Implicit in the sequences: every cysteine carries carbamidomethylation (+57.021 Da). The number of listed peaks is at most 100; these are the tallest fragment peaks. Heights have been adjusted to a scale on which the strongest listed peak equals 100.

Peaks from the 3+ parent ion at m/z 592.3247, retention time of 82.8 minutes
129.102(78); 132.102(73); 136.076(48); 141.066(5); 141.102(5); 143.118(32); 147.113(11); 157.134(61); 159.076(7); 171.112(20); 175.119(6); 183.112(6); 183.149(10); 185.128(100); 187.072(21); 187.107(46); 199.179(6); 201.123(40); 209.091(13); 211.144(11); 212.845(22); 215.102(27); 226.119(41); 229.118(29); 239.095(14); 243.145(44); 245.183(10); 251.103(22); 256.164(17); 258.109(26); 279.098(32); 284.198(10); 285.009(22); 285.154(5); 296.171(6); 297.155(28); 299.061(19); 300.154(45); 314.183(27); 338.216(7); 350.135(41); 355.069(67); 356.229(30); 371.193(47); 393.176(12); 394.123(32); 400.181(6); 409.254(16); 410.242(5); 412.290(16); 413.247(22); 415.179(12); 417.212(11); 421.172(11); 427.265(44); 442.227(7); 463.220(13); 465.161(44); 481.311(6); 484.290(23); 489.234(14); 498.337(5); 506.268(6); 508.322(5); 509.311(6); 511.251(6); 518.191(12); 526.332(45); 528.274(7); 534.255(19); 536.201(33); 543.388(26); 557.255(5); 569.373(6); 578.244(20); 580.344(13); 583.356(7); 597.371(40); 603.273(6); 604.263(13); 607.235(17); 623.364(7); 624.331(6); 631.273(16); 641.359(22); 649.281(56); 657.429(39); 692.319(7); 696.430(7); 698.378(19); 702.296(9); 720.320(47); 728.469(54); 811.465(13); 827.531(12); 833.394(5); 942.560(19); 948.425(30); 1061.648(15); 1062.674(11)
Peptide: LAADYDALDVANKIGII, confident, 99%
Modifications: none | Molecular formula: C80H131N19O26 | Precursor error: +0.6 ppm | Share of listed intensity explained: 48% | Backbone bonds with an ion: 13 of 16 | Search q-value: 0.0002 | Species: Dreissena polymorpha | Observed mass: 1773.952 Da | Order not shown by the fragments: L1-A2, K13-G15
Peak assignments: 185.13 [b2]; 132.10 [y1]; 157.13 [a2]; 649.28 [b6]; 728.47 [y7]; 136.08 [immonium Y]; 371.19 [b4]; 720.32 [b7]; 300.15 [internal DAL]; 465.16 [internal ADYD]; 427.27 [internal ANKI]; 350.14 [internal ADY]; 657.43 [y6]; 394.12 [internal DYD]; 948.43 [b9]; 356.23 [internal NKI]; 314.18 [internal ANK]; 258.11 [internal AAD]; 543.39 [y5]; 413.25 [internal VANK]; 942.56 [y9]; 534.26 [b5]; 256.16 [b3]; 412.29 [internal KIGI]; 631.27 [b6-H2O]; 463.22 [internal YDAL]; 415.18 [internal DALD]; 827.53 [y8]; 421.17 [internal AADY]; 245.18 [y2]; 284.20 [y3-H2O]; 692.32 [a7]; 400.18 [internal DVAN]; 285.15 [internal VAN]

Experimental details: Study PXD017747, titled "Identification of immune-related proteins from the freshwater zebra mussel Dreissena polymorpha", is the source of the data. Biological source: Dreissena polymorpha. Proteins were cut into peptides with trypsin. The peptides were measured on Q Exactive HF.